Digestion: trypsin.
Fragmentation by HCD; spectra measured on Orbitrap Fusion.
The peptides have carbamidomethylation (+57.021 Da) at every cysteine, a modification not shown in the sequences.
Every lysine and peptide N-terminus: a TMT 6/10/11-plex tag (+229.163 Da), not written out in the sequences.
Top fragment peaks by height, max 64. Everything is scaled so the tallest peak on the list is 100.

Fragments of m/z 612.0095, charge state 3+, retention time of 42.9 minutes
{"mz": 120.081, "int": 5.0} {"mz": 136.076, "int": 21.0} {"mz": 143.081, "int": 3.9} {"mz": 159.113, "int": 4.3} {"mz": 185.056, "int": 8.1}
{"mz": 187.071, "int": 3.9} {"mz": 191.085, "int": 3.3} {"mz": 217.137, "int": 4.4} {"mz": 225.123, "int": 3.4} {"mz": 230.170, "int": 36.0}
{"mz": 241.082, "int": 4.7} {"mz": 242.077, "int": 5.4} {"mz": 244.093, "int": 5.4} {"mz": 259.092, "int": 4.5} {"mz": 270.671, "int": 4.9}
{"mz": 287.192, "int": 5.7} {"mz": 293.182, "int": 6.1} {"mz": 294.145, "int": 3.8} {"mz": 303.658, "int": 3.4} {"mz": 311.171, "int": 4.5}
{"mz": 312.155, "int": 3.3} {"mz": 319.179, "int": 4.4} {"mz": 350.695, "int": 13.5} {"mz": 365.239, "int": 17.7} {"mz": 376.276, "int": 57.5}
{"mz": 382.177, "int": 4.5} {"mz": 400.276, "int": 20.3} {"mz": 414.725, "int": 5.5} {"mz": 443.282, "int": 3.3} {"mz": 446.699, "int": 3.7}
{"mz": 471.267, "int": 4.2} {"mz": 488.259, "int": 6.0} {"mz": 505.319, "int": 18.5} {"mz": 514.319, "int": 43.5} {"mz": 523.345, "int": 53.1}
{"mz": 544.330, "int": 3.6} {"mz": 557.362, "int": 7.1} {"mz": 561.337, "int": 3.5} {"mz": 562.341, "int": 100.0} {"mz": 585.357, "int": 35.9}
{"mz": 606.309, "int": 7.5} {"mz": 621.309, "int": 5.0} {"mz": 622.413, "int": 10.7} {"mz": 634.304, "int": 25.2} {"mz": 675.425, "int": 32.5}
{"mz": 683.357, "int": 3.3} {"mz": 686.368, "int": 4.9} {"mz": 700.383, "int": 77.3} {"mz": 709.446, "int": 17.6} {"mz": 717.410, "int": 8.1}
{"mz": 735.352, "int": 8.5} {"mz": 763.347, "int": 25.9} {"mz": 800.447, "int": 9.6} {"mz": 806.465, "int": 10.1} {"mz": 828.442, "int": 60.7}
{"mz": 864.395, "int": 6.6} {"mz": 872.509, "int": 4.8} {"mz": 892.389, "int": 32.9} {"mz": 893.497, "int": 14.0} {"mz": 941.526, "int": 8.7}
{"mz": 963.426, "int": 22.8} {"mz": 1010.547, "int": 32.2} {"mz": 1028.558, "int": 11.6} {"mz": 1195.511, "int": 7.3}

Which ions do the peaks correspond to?
int(AD): 187.071
intact tag: 230.170
int(DQ): 244.093
b1: 287.192
y1: 376.276
b2: 400.276
y2: 505.319
b3: 514.319
y3-H2O: 544.330
a4: 557.362
y3: 562.341
b4: 585.357
y4: 675.425
b5-NH3: 683.357
b5: 700.383
a6: 800.447
y5: 806.465
b6: 828.442
y6: 893.497
b7: 941.526
b8-H2O: 1010.547
b8: 1028.558

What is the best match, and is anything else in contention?
1. GLNADQLSMLGEK	99%

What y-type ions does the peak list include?
y1, y2, y3, y4, y5 and y6.

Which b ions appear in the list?
b1, b2, b3, b4, b5, b6, b7 and b8.

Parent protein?
Signal transducer and activator of transcription 1 (Stat1, A0A0G2JX93), residues 911 to 923 (shared; other genes: 1).